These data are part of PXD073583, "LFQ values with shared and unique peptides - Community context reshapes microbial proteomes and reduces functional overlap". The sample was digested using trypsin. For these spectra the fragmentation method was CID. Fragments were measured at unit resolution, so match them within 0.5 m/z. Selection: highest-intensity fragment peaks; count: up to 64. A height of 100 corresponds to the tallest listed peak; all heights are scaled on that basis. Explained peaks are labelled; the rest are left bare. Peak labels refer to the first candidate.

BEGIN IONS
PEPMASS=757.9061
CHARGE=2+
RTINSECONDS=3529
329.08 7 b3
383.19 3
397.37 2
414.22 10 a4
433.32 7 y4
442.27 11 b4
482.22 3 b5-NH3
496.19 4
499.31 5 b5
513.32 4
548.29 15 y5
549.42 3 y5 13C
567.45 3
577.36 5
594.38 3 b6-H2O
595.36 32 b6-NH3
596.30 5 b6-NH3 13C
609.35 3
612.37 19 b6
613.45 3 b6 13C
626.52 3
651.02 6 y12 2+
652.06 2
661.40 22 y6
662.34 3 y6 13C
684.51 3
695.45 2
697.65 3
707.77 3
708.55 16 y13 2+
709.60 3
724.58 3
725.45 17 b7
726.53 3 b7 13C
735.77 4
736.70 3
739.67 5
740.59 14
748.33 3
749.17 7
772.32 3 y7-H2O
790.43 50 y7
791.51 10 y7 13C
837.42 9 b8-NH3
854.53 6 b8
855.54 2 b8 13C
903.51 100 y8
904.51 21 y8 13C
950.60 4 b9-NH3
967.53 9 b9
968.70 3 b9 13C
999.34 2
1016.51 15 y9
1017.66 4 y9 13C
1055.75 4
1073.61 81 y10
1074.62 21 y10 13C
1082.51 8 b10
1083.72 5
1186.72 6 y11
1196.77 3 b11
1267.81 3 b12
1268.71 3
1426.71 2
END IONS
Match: VDNIGIIEIDNATK, probability 0.99
Molecular formula: C65H111N17O24 | Monoisotopic mass: 1513.7988 Da | Precursor error: -0.8 ppm | Matched intensity: 85% | Backbone bonds with an ion: 12 of 13 | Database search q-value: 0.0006 | Organism: Butyrivibrio fibrisolvens | Measured neutral mass: 1513.798 Da | Order not fixed by the main ion series: T13-K14